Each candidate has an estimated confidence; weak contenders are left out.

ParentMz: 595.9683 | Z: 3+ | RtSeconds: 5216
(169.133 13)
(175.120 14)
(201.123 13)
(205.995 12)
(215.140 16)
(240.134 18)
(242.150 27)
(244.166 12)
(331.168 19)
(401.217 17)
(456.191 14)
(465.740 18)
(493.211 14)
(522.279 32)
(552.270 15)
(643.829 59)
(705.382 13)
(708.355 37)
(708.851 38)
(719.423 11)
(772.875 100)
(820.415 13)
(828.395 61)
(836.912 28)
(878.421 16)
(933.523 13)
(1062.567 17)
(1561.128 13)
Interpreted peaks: 772.88 -> y13^2, 828.40 -> y14-NH3^2, 643.83 -> y11^2, 708.85 -> y12^2 iso1, 708.36 -> y12^2, 522.28 -> y9^2, 836.91 -> y14^2, 242.15 -> b2, 465.74 -> y8^2, 401.22 -> y7^2, 175.12 -> y1
Peptide candidates: {"LQEEGWLEGELNGRR": 0.99}
PTMs: none
Formula: C76H120N24O26
Explained intensity: 64%
Backbone bonds with an ion: 8 of 14
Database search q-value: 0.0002
Protein: CD2-associated protein (Cd2ap, Q9JLQ0)
Species: Mus musculus
Neutral mass: 1784.883 Da

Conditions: The analysed material came from Mus musculus. Protease: trypsin. Instrument: Orbitrap Exploris 480; fragmentation: HCD.